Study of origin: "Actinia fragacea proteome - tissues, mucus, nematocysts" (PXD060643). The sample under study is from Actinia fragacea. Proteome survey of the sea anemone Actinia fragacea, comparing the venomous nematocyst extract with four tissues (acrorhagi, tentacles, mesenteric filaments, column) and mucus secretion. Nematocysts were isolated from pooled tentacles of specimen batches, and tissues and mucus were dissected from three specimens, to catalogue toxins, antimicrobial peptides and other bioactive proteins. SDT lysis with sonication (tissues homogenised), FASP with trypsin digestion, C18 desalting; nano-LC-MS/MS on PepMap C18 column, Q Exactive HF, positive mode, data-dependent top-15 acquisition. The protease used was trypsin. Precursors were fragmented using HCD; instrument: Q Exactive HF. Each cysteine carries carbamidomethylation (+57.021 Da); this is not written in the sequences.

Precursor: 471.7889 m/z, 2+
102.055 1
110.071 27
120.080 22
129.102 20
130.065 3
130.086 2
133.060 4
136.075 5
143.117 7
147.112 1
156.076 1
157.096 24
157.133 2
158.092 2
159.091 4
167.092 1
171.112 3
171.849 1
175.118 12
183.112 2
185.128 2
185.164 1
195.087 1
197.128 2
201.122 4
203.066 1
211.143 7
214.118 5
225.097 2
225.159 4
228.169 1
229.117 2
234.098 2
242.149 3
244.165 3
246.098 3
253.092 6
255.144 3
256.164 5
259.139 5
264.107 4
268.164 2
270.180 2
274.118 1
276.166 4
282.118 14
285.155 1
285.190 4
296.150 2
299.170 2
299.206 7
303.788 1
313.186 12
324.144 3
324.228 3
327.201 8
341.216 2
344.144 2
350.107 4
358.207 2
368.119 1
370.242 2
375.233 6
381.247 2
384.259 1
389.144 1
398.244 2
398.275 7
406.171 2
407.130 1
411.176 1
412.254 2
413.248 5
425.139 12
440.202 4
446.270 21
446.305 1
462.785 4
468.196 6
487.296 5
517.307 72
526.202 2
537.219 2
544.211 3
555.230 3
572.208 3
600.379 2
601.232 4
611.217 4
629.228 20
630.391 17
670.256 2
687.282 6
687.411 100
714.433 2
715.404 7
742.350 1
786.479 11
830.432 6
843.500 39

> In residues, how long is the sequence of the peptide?
It contains 10 residues.

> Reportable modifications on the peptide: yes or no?
Nope.

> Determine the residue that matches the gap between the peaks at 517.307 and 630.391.
The difference is 113.084, which corresponds to leucine or isoleucine (L/I), residue mass 113.084.

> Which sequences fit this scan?
  VGVGIAAVTR (prob. 99%)

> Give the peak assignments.
a2 129.102, int. GI-CO 143.117, b2 157.096, int. IA-CO 157.133, y1-NH3 158.092, int. GI 171.112, y1 175.118, int. VT-H2O 183.112, int. IA 185.128, int. VT 201.122, int. GVG 214.118, a3 228.169, int. GIA 242.149, b3 256.164, y2-NH3 259.139, int. VGI 270.180, y2 276.166, a4 285.190, b4 313.186, int. GVGI 327.201, int. VGIA 341.216, y3-NH3 358.207, y3 375.233, y9-H2O++ 413.248, y4 446.270, p-H2O++ 462.785, y5 517.307, y6 630.391, y7 687.411, y8 786.479, y9 843.500

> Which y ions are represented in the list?
y1, y2, y3, y4, y5, y6, y7, y8 and y9.

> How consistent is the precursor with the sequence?
The calculated m/z equals 471.7902; accordingly, the error equals -2.7 ppm.